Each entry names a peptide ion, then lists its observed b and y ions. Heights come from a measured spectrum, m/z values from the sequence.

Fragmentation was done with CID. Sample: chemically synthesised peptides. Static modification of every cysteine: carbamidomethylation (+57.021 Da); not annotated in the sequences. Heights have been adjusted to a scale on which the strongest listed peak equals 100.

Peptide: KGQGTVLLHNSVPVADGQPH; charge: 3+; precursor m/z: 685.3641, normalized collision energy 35
219.608 1% [y4^2+]
236.629 1% [b5^2+]
253.130 7% [y2]
277.122 1% [y5^2+]
286.164 1% [b6^2+]
314.182 1% [b3]
371.204 1% [b4]
399.248 1% [b8^2+]
410.701 11% [y8^2+]
438.210 8% [y4]
460.235 1% [y9^2+]
467.777 8% [b9^2+]
472.251 1% [b5]
524.799 20% [b10^2+]
553.237 3% [y5]
560.773 2% [y11^2+]
568.315 35% [b11^2+]
571.320 1% [b6]
617.849 62% [b12^2+]
624.274 7% [y6]
629.302 3% [y12^2+]
666.375 2% [b13^2+]
684.404 1% [b7]
685.844 1% [y13^2+]
715.909 3% [b14^2+]
723.342 2% [y7]
742.386 1% [y14^2+]
751.428 3% [b15^2+]
791.920 1% [y15^2+]
797.488 8% [b8]
808.941 14% [b16^2+]
820.395 100% [y8]
837.452 2% [b17^2+]
842.444 1% [y16^2+]
870.955 1% [y17^2+]
901.481 25% [b18^2+]
919.463 4% [y9]
934.547 3% [b9]
950.008 2% [b19^2+]
963.495 11% [y19^2+]
1006.495 5% [y10]
1048.590 1% [b10]
1120.538 4% [y11]
1135.622 1% [b11]
1234.690 8% [b12]
1257.597 1% [y12]
1331.743 1% [b13]
1370.681 1% [y13]
1501.849 1% [b15]
1582.834 1% [y15]
1616.875 1% [b16]
1673.897 1% [b17]

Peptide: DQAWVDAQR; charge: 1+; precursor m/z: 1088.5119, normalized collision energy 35
315.130 1% [b3]
374.215 29% [y3]
489.242 3% [y4]
501.209 2% [b4]
588.310 1% [y5]
600.278 3% [b5]
715.305 1% [b6]
774.389 4% [y6]
786.342 1% [b7]
845.426 4% [y7]
914.400 1% [b8]
973.485 100% [y8]

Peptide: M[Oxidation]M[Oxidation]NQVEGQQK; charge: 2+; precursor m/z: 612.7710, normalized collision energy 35
275.171 13% [y2]
295.078 15% [b2]
295.151 15% [y5^2+]
403.230 6% [y3]
409.121 11% [b3]
460.251 100% [y4]
537.180 33% [b4]
539.253 24% [y9^2+]
589.294 83% [y5]
636.248 31% [b5]
688.362 39% [y6]
765.291 37% [b6]
816.421 14% [y7]
822.312 2% [b7]
930.464 57% [y8]
950.371 15% [b8]
1077.499 4% [y9]
1078.429 12% [b9]

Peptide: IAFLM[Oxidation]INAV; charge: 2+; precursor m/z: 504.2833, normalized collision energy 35
185.128 2% [b2]
189.123 14% [y2]
303.166 32% [y3]
332.197 6% [b3]
416.250 29% [y4]
445.281 100% [b4]
563.286 13% [y5]
592.316 55% [b5]
676.370 4% [y6]
705.400 64% [b6]
819.443 33% [b7]
823.438 2% [y7]
890.480 84% [b8]

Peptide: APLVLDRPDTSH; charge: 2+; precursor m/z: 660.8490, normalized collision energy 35
243.109 4% [y2]
282.181 16% [b3]
344.156 17% [y3]
381.250 21% [b4]
383.235 1% [b7^2+]
414.186 1% [y7^2+]
459.183 2% [y4]
470.728 5% [y8^2+]
489.274 1% [b9^2+]
494.334 11% [b5]
520.262 32% [y9^2+]
539.798 1% [b10^2+]
556.236 26% [y5]
576.804 32% [y10^2+]
583.314 4% [b11^2+]
609.361 37% [b6]
625.330 61% [y11^2+]
712.337 60% [y6]
765.462 30% [b7]
827.364 59% [y7]
862.515 1% [b8]
940.448 100% [y8]
977.541 54% [b9]
1039.517 35% [y9]
1078.589 16% [b10]
1152.601 15% [y10]
1165.621 51% [b11]
1249.654 1% [y11]

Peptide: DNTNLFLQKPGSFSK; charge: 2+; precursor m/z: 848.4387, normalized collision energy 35
331.125 2% [b3]
381.213 5% [y3]
445.168 4% [b4]
468.245 3% [y4]
496.282 2% [y9^2+]
525.267 4% [y5]
558.252 18% [b5]
569.816 2% [y10^2+]
586.309 2% [b10^2+]
622.320 100% [y6]
626.358 6% [y11^2+]
658.336 1% [b12^2+]
683.380 11% [y12^2+]
705.320 9% [b6]
731.870 1% [b13^2+]
733.904 14% [y13^2+]
750.414 49% [y7]
775.386 1% [b14^2+]
790.925 53% [y14^2+]
818.404 9% [b7]
878.473 17% [y8]
946.463 8% [b8]
991.557 58% [y9]
1074.558 3% [b9]
1138.625 65% [y10]
1171.611 1% [b10]
1228.632 1% [b11]
1251.710 12% [y11]
1315.664 1% [b12]
1365.753 4% [y12]
1462.733 3% [b13]
1466.800 1% [y13]
1549.765 2% [b14]

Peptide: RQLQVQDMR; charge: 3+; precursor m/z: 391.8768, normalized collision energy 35
143.087 1% [b2^2+]
175.119 15% [y1]
199.629 3% [b3^2+]
211.097 4% [y3^2+]
263.658 81% [b4^2+]
275.126 28% [y4^2+]
285.167 16% [b2]
306.159 17% [y2]
313.193 97% [b5^2+]
324.660 47% [y5^2+]
377.222 43% [b6^2+]
398.251 23% [b3]
421.186 71% [y3]
434.735 8% [b7^2+]
445.232 5% [y7^2+]
500.256 7% [b8^2+]
509.261 3% [y8^2+]
526.310 89% [b4]
549.245 100% [y4]
625.378 21% [b5]
648.313 47% [y5]
753.437 1% [b6]
776.372 1% [y6]
868.464 1% [b7]